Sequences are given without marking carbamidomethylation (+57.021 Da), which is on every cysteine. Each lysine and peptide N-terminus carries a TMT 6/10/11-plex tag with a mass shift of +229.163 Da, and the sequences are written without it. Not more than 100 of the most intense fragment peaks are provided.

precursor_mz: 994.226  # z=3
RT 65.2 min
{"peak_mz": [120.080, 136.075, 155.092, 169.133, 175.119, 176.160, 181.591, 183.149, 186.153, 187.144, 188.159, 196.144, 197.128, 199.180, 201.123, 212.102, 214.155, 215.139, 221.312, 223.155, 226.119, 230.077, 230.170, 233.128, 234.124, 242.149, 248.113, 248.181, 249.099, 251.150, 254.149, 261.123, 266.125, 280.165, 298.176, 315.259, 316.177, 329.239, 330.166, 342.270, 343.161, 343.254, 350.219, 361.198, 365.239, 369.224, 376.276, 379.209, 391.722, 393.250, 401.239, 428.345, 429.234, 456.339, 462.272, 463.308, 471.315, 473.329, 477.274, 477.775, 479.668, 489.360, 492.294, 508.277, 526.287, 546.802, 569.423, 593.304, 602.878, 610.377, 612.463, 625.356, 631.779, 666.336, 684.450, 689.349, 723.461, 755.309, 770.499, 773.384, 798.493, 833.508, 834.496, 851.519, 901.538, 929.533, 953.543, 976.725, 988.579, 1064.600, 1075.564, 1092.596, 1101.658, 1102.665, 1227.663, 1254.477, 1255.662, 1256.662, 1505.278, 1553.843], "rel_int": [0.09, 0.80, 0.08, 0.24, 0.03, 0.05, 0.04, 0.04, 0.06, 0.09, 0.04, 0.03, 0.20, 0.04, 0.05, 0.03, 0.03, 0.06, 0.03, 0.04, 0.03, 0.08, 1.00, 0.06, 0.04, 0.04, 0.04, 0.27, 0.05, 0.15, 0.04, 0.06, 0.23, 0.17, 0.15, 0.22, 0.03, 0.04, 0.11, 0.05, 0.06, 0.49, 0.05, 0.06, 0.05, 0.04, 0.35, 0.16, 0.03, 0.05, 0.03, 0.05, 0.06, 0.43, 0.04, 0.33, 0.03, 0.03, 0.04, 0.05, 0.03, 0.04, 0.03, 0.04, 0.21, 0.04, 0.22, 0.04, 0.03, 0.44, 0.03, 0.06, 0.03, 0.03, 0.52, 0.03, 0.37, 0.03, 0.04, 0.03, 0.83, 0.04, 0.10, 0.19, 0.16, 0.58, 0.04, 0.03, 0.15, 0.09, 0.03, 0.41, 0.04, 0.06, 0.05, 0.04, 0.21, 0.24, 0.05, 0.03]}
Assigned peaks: 376.276 is y1 +K | 463.308 is y2 +S | 610.377 is y3 +F | 723.461 is y4 +I | 851.519 is y5 +Q | 988.579 is y6 +H | 1101.658 is y7 +L | 343.254 is b1 +I | 456.339 is b2 +I | 569.423 is b3 +I | 684.450 is b4 +D | 798.493 is b5 +N | 929.533 is b6 +M | 1092.596 is b7 +Y | 1255.662 is b8 +Y | 223.155 is y2-H2O²⁺ | 833.508 is y5-H2O | 834.496 is y5-NH3 | 1075.564 is b7-NH3 | 315.259 is a1 | 428.345 is a2 | 770.499 is a5 | 901.538 is a6 | 1064.600 is a7 | 1227.663 is a8 | 169.133 is int. PV-CO | 187.144 is int. TL-CO | 197.128 is int. PV | 201.123 is int. VT | 214.155 is int. QI-CO | 215.139 is int. TL | 230.077 is int. DN | 233.128 is int. YP-CO | 242.149 is int. QI | 251.150 is int. LH | 261.123 is int. YP | 266.125 is int. HQ | 280.165 is int. PVT-H2O | 298.176 is int. PVT | 330.166 is int. TLD | 343.161 is int. IDN | 350.219 is int. VLH | 379.209 is int. LHQ | 429.234 is int. VTLD | 492.294 is int. LHQI | 526.287 is int. PVTLD | 625.356 is int. PVTLDV | 120.080 is F immonium | 136.075 is Y immonium | 230.170 is whole tag | 1256.662 is b8 13C
Matches:
1) IIIDNMYYPVTLDVLHQIFSK (prob. 99%)
Share of listed intensity explained: 83%
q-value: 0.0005
Protein match: Polypyrimidine tract-binding protein 2 (Ptbp2, Q66H20)
Position in protein: 183-203
Organism: Rattus norvegicus
Observed mass: 2979.656 Da

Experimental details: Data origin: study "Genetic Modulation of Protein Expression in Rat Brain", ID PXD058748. Sample: Rattus norvegicus. Conditions of this sample: material: whole brain. The digest was prepared with trypsin. MS instrument: Orbitrap Fusion | fragmentation: HCD.